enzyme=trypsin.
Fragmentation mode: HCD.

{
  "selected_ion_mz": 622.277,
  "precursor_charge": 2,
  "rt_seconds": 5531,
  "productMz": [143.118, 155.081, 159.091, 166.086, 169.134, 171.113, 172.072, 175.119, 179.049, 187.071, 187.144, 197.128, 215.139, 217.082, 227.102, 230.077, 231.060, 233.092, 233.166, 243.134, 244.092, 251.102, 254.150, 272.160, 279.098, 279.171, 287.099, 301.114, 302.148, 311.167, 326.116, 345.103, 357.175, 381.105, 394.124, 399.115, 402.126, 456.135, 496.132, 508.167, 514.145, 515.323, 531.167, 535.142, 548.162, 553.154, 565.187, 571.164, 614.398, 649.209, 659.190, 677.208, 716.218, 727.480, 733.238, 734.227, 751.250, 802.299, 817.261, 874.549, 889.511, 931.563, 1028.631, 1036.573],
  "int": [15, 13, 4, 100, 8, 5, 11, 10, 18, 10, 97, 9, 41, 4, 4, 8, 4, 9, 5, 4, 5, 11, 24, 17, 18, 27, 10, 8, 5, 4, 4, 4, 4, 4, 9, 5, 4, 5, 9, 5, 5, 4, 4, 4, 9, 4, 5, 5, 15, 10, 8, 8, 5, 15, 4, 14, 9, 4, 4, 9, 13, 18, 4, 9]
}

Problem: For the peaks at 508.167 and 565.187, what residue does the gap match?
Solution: A residue mass of 57.021, that of glycine (G), matches the observed gap of 57.020.

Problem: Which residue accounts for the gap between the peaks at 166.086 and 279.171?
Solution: A residue mass of 113.084, that of leucine or isoleucine (L/I), matches the observed gap of 113.085.

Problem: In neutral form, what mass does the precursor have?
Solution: Subtract 1.00728 from the m/z and multiply the result by 2: 1242.539 Da.

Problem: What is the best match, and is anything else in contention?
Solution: YDDNGEGITLF, 99%

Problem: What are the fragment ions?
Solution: 166.09 [y1], 244.09 [GEG internal], 251.10 [a2], 254.15 [GIT-H2O internal], 272.16 [GIT internal], 279.10 [b2], 279.17 [y2], 287.10 [DNG internal], 301.11 [NGE internal], 345.10 [DDN internal], 357.18 [GEGI internal], 394.12 [b3], 402.13 [DDNG internal], 508.17 [b4], 548.16 [b5-NH3], 565.19 [b5], 677.21 [b6-NH3], 733.24 [b7-H2O], 734.23 [b7-NH3], 751.25 [b7]

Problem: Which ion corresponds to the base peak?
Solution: m/z 166.086: y1, the last residue (F), charge 1+.

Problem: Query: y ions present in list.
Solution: y1 and y2.

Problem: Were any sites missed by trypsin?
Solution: Count: 0.